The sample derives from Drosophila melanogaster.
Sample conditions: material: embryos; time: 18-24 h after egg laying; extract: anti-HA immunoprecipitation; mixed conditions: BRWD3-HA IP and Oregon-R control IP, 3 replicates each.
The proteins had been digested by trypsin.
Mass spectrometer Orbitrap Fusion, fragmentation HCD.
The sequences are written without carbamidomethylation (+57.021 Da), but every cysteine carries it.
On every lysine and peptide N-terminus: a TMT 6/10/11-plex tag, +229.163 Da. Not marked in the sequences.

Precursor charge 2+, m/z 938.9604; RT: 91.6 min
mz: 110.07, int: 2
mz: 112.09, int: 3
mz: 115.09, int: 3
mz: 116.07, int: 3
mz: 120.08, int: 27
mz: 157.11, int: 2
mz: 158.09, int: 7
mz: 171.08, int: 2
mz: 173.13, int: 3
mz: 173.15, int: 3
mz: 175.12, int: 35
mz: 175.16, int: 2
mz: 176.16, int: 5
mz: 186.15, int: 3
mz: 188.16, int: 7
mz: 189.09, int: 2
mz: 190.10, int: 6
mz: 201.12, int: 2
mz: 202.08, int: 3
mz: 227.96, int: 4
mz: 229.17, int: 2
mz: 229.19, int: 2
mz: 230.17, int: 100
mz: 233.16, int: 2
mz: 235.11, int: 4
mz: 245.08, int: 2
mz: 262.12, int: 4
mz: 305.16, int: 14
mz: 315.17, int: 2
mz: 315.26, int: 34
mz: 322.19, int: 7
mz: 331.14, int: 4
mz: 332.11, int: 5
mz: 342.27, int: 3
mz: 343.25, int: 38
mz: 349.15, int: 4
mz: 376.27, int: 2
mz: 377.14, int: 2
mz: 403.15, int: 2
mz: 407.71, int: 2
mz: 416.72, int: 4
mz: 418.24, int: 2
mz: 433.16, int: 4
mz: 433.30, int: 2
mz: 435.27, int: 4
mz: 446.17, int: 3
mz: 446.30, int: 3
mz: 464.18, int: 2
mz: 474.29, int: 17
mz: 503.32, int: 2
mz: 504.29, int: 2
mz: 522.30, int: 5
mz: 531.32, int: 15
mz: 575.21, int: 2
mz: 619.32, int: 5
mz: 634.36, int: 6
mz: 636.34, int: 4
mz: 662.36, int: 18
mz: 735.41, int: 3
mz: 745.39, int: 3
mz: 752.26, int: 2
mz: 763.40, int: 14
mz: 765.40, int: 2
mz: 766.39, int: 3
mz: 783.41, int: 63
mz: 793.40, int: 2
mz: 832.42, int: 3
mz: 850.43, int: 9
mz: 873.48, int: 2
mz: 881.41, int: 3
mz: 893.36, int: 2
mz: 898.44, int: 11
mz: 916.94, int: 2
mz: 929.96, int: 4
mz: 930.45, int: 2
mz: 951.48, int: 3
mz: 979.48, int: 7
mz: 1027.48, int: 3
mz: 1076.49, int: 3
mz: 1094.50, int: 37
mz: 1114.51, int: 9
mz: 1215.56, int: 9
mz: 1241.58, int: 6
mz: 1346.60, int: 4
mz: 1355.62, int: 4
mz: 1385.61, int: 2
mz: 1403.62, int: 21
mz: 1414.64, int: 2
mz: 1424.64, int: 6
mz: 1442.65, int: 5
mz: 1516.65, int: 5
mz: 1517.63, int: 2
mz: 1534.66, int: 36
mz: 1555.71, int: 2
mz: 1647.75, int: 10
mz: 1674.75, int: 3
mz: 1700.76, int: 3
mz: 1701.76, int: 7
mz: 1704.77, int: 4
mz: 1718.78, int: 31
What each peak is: 112.09 = R-NH3 immonium, 120.08 = F immonium, 157.11 = y1-H2O+, 158.09 = y1-NH3+, 171.08 = TS-H2O internal, 173.13 = SI-CO internal, 175.12 = y1+, 189.09 = TS internal, 201.12 = SI internal, 202.08 = NS internal, 230.17 = whole tag, 245.08 = ED internal, 262.12 = FN internal, 305.16 = y2-NH3+, 315.17 = NSI internal, 315.26 = a1+, 322.19 = y2+, 331.14 = FNS-H2O internal, 332.11 = SED internal, 343.25 = b1+, 349.15 = FNS internal, 377.14 = DFN internal, 418.24 = y3-NH3+, 433.16 = TSED internal, 435.27 = y3+, 446.30 = a2+, 464.18 = DFNS internal, 474.29 = b2+, 503.32 = a3+, 504.29 = y4-H2O+, 522.30 = y4+, 531.32 = b3+, 619.32 = y5-NH3+, 634.36 = a4+, 636.34 = y5+, 662.36 = b4+, 735.41 = a5+, 745.39 = b5-H2O+, 763.40 = b5+, 765.40 = y6-H2O+, 766.39 = y6-NH3+, 783.41 = y6+, 832.42 = b6-H2O+, 850.43 = b6+, 881.41 = y7-NH3+, 898.44 = y7+, 929.96 = prec-H2O++, 930.45 = prec-NH3++, 951.48 = a7+, 979.48 = b7+, 1027.48 = y8+, 1076.49 = b8-H2O+, 1094.50 = b8+, 1114.51 = y9+, 1215.56 = y10+, 1241.58 = b9+, 1346.60 = y11+, 1355.62 = b10+, 1385.61 = y12-H2O+, 1403.62 = y12+, 1414.64 = a11+, 1424.64 = b11-H2O+, 1442.65 = b11+, 1516.65 = y13-H2O+, 1517.63 = y13-NH3+, 1534.66 = y13+
Hits: {"IMGMTSEDFNSIFR": "high, 99%"}
Modified residues: only the fixed ones; Formula: C79[13C]4H130N19[15N]O25S2; Calculated monoisotopic mass: 1875.9062 Da; Mass error: +0.0 ppm; Explained intensity: 83%; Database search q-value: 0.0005; Observed mass: 1875.906 Da; Termini: one end was not made by the enzyme